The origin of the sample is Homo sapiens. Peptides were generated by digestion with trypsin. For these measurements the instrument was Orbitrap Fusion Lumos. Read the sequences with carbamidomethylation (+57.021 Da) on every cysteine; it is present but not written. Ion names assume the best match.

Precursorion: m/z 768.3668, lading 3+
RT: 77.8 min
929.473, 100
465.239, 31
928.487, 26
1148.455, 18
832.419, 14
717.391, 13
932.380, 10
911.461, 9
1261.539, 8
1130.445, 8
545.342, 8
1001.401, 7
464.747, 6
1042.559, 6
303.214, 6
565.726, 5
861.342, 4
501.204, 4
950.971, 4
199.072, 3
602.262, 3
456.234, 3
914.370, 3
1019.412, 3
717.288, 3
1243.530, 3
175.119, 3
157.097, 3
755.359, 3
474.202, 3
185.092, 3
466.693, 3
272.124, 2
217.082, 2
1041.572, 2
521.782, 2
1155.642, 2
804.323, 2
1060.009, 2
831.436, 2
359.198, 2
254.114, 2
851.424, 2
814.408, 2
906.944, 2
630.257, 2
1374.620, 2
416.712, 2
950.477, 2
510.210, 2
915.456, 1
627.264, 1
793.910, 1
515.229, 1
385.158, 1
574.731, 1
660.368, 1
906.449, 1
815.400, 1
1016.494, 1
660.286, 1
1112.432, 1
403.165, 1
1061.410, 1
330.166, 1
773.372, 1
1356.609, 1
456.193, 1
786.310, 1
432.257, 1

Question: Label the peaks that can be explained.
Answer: 175.12 -> y1 +R | 303.21 -> y2 +K | 432.26 -> y3 +E | 545.34 -> y4 +L | 660.37 -> y5 +D | 717.39 -> y6 +G | 359.20 -> y6++ | 832.42 -> y7 +N(+0.98) | 416.71 -> y7++ | 929.47 -> y8 +P | 465.24 -> y8++ | 1042.56 -> y9 +L | 521.78 -> y9++ | 1155.64 -> y10 +L | 793.91 -> y15++ | 851.42 -> y16++ +D | 915.46 -> y17++ +Q | 950.97 -> y18++ +A | 1016.49 -> y19++ +M | 1060.01 -> y20++ +S | 185.09 -> b2 +SP | 272.12 -> b3 +S | 403.17 -> b4 +M | 474.20 -> b5 +A | 602.26 -> b6 +Q | 717.29 -> b7 +D | 804.32 -> b8 +S | 861.34 -> b9 +G | 932.38 -> b10 +A | 1019.41 -> b11 +S | 1148.46 -> b12 +E | 1261.54 -> b13 +L | 1374.62 -> b14 +L | 814.41 -> y7-H2O | 911.46 -> y8-H2O | 456.23 -> y8-H2O++ | 906.45 -> y17-H2O++ | 906.94 -> y17-NH3++ | 254.11 -> b3-H2O | 385.16 -> b4-H2O | 456.19 -> b5-H2O | 786.31 -> b8-H2O | 914.37 -> b10-H2O | 1001.40 -> b11-H2O | 1130.45 -> b12-H2O | 1243.53 -> b13-H2O | 1356.61 -> b14-H2O | 157.10 -> a2 | 199.07 -> internal SE-H2O | 217.08 -> internal SE | 330.17 -> internal SEL | 515.23 -> internal PSMAQ | 627.26 -> internal PN(+0.98)GDLE | 630.26 -> internal PSMAQD

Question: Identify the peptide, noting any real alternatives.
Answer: {"SPSMAQDSGASELLPN(+0.98)GDLEKR": "high", "PSSMAQDSGASELLPN(+0.98)GDLEKR": "very low"}

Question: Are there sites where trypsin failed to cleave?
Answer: Yes; the enzyme missed 1, after K21.

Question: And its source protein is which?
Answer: DNA (cytosine-5)-methyltransferase 3A (DNMT3A, Q9Y6K1), residues 75 to 96.